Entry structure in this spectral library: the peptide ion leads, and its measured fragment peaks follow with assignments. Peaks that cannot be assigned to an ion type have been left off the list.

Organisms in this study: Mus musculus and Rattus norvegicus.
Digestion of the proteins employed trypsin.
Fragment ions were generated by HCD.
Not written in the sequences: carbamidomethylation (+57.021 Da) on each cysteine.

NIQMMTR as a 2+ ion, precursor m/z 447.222
101.072 10 imm Q
104.054 5 imm M
158.093 16 y1-NH3
175.120 65 y1
200.140 100 a2
211.109 6 b2-NH3
228.135 8 b2
259.141 8 y2-NH3
276.167 5 y2
407.207 12 y3
538.249 32 y4
648.299 12 y5-H2O
649.280 21 y5-NH3
666.308 86 y5
Estimated confidence: near certain, 99%

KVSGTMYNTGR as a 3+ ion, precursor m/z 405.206
104.054 27 imm M
112.088 3 imm R-NH3
136.076 100 imm Y
158.092 8 y1-NH3
175.120 16 y1
200.176 4 a2
215.117 6 y2-NH3
228.099 3 SGT-H2O internal
228.172 3 b2
232.141 11 y2
246.109 5 SGT internal
278.115 2 YN internal
316.164 2 y3-NH3
333.189 21 y3
372.226 3 b4
377.153 8 SGTM internal
413.181 3 y7-NH3^2
429.221 8 y4-H2O
430.206 20 y4-NH3
445.278 7 a5
447.233 53 y4
455.261 13 b5-H2O
473.273 15 b5
576.320 7 a6
586.308 7 b6-H2O
592.289 3 y5-H2O
593.271 15 y5-NH3
604.314 16 b6
610.296 27 y5
741.336 3 y6
Estimated confidence: near certain, 99%

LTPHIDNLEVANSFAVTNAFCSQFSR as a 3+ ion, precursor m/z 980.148
120.082 46 imm F
171.113 9 VA internal
175.120 18 y1
186.088 12 AN internal
187.145 7 a2
202.083 12 NS internal
215.140 9 b2
216.099 13 TN internal
219.113 8 FA internal
255.109 14 ANS-H2O internal
262.153 21 y2
272.162 14 AVT internal
273.120 7 ANS internal
287.136 13 TNA internal
306.145 10 SFA internal
349.152 8 NSF internal
409.220 22 y3
420.187 8 ANSF internal
463.228 11 PHID internal
537.280 18 y4
566.801 10 b10^2
577.273 9 PHIDN internal
624.315 45 y5
690.358 12 PHIDNL internal
693.851 23 b13-H2O^2
702.861 16 b13^2
784.341 61 y6
791.404 11 b7
931.413 100 y7
1002.449 61 y8
1016.509 8 b9-NH3
1033.535 45 b9
1099.470 8 y9-NH3
1116.493 67 y9
1132.606 28 b10
1200.522 18 y10-NH3
1203.636 17 b11
1217.543 92 y10
1299.584 12 y11-NH3
1316.617 38 y11
1387.656 34 y12
1534.716 8 y13
Estimated confidence: near certain, 99%